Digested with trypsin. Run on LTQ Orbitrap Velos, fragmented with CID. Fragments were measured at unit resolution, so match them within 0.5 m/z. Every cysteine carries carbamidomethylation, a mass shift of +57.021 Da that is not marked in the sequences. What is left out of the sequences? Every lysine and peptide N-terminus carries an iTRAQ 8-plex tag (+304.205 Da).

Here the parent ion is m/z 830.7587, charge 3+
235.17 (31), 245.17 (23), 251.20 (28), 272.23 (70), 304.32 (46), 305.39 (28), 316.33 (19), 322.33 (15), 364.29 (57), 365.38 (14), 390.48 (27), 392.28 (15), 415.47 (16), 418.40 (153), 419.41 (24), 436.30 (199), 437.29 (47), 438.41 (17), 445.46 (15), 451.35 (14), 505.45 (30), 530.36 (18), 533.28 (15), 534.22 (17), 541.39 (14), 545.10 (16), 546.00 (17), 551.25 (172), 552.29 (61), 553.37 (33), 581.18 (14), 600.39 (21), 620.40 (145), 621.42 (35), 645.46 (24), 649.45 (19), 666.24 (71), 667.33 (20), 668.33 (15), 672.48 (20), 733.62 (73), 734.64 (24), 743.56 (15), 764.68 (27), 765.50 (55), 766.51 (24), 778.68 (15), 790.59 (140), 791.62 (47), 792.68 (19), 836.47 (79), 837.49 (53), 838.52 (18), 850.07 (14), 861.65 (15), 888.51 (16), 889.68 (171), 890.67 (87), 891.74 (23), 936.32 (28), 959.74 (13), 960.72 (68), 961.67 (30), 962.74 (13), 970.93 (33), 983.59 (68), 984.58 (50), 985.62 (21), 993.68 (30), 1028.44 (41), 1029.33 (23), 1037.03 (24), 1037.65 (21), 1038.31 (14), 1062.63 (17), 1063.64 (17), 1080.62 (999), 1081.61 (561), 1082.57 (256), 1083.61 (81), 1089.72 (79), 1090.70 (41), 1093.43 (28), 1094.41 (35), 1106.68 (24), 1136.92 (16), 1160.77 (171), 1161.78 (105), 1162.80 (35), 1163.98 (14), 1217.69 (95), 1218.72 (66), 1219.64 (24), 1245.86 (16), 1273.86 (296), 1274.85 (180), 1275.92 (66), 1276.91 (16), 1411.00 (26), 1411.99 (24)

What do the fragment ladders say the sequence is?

At charge 3+, a precursor m/z of 830.7587 gives a neutral mass of 2489.254 Da.

Stepping through the y ions from the C-terminus, beginning from water plus a proton (19.018):
y? 436.30: +417.28 = an unresolved gap
y? 551.25: +114.95 = D
y? 765.50: +214.25 = a gap (could be D + V, or L/I + T, in either order)
y? 836.47: +70.97 = A
y? 983.59: +147.12 = F
y? 1080.62: +97.03 = P
y? 1217.69: +137.07 = H
Whole peptide (MH+) minus the last y ion: 1272.57 = an unresolved gap

b series, N-terminal end first, starting from the mass of a proton (1.007):
b1 418.40: +417.39 = L/I with the terminal +304.21
b2 505.45: +87.05 = S
b3 620.40: +114.95 = D
b4 733.62: +113.22 = L/I
b5 790.59: +56.97 = G
b6 889.68: +99.09 = V
b7 960.72: +71.04 = A
b8 1089.72: +129.00 = E
b9 1160.77: +71.05 = A
b10 1273.86: +113.09 = L/I
b11 1411.00: +137.14 = H

From these steps alone: LSDLGVAEALHPFA[214.25]D[417.28]. L = Leu or Ile.

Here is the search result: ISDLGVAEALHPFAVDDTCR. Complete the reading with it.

Gap 214.25 -> VD (214.095)
Gap 417.28 -> TC[+57.0215]R (417.179)
Total: 2489.253 Da calculated, 2489.254 Da from the precursor.

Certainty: 0.99
Assignments: 436.30 [y3+], 551.25 [y4+], 765.50 [y6+], 836.47 [y7+], 983.59 [y8+], 1080.62 [y9+], 1217.69 [y10+], 936.32 [y17++], 993.68 [y18++], 1037.03 [y19++], 418.40 [b1+], 505.45 [b2+], 620.40 [b3+], 733.62 [b4+], 790.59 [b5+], 889.68 [b6+], 960.72 [b7+], 1089.72 [b8+], 1160.77 [b9+], 1273.86 [b10+], 1411.00 [b11+], 390.48 [a1+], 419.41 [b1+ M+1], 437.29 [y3+ M+1], 552.29 [y4+ M+1], 621.42 [b3+ M+1], 734.64 [b4+ M+1], 766.51 [y6+ M+1], 791.62 [b5+ M+1], 837.49 [y7+ M+1], 890.67 [b6+ M+1], 1081.61 [y9+ M+1], 1090.70 [b8+ M+1], 1161.78 [b9+ M+1], 1218.72 [y10+ M+1], 1274.85 [b10+ M+1], 1411.99 [b11+ M+1]